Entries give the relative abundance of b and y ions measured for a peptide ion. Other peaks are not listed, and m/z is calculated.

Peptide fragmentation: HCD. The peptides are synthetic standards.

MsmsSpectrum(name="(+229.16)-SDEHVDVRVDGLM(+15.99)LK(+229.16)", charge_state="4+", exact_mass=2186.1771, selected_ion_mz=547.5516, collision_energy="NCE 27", mz=np.array([318.701,349.669,376.276,399.203,432.229,461.235,489.360,517.937,561.272,566.949,585.992,638.386,695.900,745.434,776.402]), y=np.array([20,60,80,20,80,20,60,20,40,100,80,20,80,40,40]), label=["y3++","b4++","y1","b5++","b2","b10+++","y2","b12+++","b3","b13+++","y13+++","y9++","y10++","y11++","b12++"])

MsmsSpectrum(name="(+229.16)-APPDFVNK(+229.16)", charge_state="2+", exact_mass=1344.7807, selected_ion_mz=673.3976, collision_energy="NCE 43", mz=np.array([301.207,376.276,398.260,474.771,490.319,523.298,589.387,610.340,736.456,757.408,851.482,856.477,948.535,1045.588]), y=np.array([100,37,10,7,75,32,32,24,42,5,20,2,28,33]), label=["b1","y1","b2","y6++","y2","y7++","y3","b4","y4","b5","y5","b6","y6","y7"])

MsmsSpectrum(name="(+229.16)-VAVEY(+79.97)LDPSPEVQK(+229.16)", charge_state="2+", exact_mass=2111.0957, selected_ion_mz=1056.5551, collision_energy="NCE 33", mz=np.array([329.239,376.276,400.276,499.344,504.334,603.403,628.387,829.498,871.416,984.500,1013.583,1099.527,1128.610,1241.694,1736.835]), y=np.array([31,37,36,29,23,12,20,30,13,14,100,81,8,4,4]), label=["b1","y1","b2","b3","y2","y3","b4","y5","b5","b6","y7","b7","y8","y9","b13"])

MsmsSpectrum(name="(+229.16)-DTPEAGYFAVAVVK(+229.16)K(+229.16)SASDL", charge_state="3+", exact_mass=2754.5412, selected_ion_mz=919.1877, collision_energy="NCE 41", mz=np.array([345.197,446.245,653.411,672.340,702.945,743.377,787.998,800.399,849.488,954.038,963.462,1181.568,1206.746,1280.636,1305.814,1404.883,1475.920]), y=np.array([89,60,9,41,12,23,11,100,19,10,73,34,21,12,22,12,17]), label=["b1","b2","y8++","b4","y9++","b5","y11++","b6","y6","b14++","b7","b9","y7","b10","y8","y9","y10"])

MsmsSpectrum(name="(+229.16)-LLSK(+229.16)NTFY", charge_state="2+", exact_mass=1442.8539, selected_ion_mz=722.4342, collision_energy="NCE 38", mz=np.array([182.081,329.150,343.254,450.818,456.338,507.839,543.370,558.363,631.897,901.498,988.530,1014.671,1101.614]), y=np.array([3,6,100,24,49,57,23,94,48,13,35,2,42]), label=["y1","y2","b1","b4++","b2","b5++","b3","b6++","b7++","y5","y6","b5","y7"])

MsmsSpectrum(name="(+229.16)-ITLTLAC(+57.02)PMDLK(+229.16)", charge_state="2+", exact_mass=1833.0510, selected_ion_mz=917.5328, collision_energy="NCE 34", mz=np.array([343.254,376.276,444.302,489.360,496.759,557.386,604.387,658.434,735.427,771.518,832.480,842.555,992.511,1002.586,1063.548,1176.632,1230.679,1277.679,1345.706,1390.764,1458.790,1491.811]), y=np.array([55,40,36,100,1,33,15,47,3,38,63,42,32,31,32,17,2,18,22,7,3,18]), label=["b1","y1","b2","y2","y6++","b3","y3","b4","y4","b5","y5","b6","y6","b7","y7","y8","b9","y9","b10","y10","b11","y11"])